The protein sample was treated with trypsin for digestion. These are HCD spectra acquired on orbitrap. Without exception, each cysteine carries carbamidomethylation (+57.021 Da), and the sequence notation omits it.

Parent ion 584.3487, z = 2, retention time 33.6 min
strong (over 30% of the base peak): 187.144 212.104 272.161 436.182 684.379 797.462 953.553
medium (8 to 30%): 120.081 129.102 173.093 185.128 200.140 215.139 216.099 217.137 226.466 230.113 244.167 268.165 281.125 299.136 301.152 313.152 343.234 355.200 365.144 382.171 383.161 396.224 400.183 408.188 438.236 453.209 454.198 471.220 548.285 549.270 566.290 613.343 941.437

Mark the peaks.
m/z 613.343: y5
m/z 684.379: y6 +A
m/z 797.462: y7 +I
m/z 953.553: y9 +GV
m/z 215.139: b2 +TI
m/z 272.161: b3 +G
m/z 187.144: a2
m/z 244.167: a3
m/z 185.128: internal IA
m/z 212.104: internal NP

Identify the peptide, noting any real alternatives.
TIGVIANNPLR
Match probability: 99%

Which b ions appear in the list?
b2 and b3.

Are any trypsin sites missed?
None were missed.